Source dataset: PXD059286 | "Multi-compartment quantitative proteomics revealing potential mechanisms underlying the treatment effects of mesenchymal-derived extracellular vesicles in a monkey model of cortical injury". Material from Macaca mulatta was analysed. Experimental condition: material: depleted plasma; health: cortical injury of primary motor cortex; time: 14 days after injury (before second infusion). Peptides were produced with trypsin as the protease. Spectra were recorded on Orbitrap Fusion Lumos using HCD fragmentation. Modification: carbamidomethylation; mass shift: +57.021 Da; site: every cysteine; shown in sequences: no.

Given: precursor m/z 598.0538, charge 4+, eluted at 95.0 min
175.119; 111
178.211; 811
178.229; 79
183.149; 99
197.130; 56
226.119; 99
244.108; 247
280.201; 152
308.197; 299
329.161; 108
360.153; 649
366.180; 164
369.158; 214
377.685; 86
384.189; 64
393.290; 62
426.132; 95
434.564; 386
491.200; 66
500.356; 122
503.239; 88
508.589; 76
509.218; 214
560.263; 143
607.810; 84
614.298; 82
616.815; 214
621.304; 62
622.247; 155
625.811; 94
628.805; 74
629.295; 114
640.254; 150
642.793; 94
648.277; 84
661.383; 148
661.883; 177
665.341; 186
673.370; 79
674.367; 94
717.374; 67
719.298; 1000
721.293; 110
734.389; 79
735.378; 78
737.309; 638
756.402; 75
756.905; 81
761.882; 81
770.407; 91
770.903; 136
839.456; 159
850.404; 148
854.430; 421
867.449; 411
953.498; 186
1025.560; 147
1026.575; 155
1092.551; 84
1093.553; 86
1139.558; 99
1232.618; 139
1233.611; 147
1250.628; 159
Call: unidentified
Precursor neutral mass: 2388.186 Da